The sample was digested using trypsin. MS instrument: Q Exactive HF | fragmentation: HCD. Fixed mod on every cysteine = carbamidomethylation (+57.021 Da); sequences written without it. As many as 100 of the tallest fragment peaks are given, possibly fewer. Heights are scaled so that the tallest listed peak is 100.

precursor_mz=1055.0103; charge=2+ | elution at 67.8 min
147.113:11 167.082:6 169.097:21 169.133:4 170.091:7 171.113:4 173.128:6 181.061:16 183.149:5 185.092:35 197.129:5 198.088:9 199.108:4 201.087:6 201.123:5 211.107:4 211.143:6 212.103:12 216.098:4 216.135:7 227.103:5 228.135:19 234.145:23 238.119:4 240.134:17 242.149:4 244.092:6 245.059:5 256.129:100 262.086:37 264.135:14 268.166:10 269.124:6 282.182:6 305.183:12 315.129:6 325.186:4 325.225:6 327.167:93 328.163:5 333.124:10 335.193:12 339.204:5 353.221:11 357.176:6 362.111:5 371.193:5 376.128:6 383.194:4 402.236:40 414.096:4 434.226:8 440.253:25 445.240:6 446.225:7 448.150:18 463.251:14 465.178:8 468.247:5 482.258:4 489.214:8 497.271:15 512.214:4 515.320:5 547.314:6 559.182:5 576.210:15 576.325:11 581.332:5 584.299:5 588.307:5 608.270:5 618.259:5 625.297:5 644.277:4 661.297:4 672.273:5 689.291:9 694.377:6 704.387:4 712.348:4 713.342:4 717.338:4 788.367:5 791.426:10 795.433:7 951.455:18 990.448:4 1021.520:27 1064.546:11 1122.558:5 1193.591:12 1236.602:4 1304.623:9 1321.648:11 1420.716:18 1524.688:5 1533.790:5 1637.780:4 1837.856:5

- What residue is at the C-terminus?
  Lysine (K)

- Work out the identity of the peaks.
  y1 +K	147.113
y3 +ST	335.193
y4 +Q	463.251
y6 +QI	704.387
y7 +S	791.426
y8 +C	951.455
y9 +I	1064.546
y10 +E	1193.591
y11 +Q	1321.648
y12 +V	1420.716
y13 +I	1533.790
b2 +NM[Oxidation]	262.086
b3 +A	333.124
b4 +D	448.150
b5 +Q	576.210
b6 +I	689.291
b7 +V	788.367
y4-H2O	445.240
y4-NH3	446.225
y11-NH3	1304.623
b2-CH4SO	198.088
b2-NH3	245.059
b3-CH4SO	269.124
b5-CH4SO	512.214
b5-NH3	559.182
b6-CH4SO	625.297
b6-NH3	672.273
a6	661.297
ADQ internal	315.129
DQI internal	357.176
QEI internal	371.193
CSQ internal	376.128
ICSQ internal	489.214

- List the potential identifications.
  - NM[Oxidation]ADQIVQEICSQIQSTK (prob. 95%)